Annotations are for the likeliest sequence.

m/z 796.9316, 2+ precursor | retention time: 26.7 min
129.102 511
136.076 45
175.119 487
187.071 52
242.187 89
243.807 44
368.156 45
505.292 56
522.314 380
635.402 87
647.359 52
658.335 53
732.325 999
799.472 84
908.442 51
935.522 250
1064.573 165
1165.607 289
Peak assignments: 175.119 y1 +R | 522.314 y4 +PIH | 635.402 y5 +L | 935.522 y7 +HY | 1064.573 y8 +E | 1165.607 y9 +T | 647.359 y10^2 +K | 187.071 b2 +GE | 658.335 b6 | 505.292 y4-17 | 242.187 IK internal | 368.156 TEH internal | 136.076 imm(Y)
Rank 1: GEIKTEHYLPIHR (prob. 0.99)
Modifications: none
Chemical formula: C72H113N21O20
Precursor mass error: +1.0 ppm
Backbone bonds with an ion: 8 of 12
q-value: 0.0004
Stretches of unproven order: G1-E2, H7-Y8, P10-H12

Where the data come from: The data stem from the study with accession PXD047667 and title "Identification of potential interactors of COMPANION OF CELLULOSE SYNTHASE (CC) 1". Sample from Arabidopsis thaliana. Recorded for this sample: material: seedlings; time: 10 days growth; medium: liquid half-strength Murashige and Skoog with 1% sucrose; extract: microsomal fraction, anti-GFP immunoprecipitation. enzyme=trypsin. The measurements used Q Exactive HF as the mass spectrometer and HCD for fragmentation.